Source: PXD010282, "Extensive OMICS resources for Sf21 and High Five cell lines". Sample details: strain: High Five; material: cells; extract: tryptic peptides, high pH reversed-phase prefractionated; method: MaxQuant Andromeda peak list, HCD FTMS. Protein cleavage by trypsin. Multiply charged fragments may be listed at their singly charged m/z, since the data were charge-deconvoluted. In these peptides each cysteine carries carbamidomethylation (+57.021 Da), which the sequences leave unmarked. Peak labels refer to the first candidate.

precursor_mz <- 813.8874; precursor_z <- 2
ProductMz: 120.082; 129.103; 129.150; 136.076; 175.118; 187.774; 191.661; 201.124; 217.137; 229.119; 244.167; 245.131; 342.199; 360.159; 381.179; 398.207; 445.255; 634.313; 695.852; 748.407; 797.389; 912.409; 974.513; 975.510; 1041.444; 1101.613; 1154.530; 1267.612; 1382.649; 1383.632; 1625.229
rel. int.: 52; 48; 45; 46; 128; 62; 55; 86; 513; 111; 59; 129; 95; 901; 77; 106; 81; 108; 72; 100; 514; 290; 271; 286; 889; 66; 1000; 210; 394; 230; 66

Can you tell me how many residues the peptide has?
Length: 12 residues.

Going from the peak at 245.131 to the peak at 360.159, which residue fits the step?
Delta = 115.028; match: aspartate (D) (residue mass 115.027).

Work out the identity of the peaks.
{"136.076": "imm(Y)", "175.118": "y1", "201.124": "internal LD-CO", "217.137": "a2", "229.119": "internal LD", "245.131": "b2", "360.159": "b3", "634.313": "y4", "797.389": "y5", "912.409": "y6", "1041.444": "y7", "1154.530": "y8", "1267.612": "y9", "1382.649": "y10"}

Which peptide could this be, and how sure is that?
MLDILEDYCLWR (almost certain)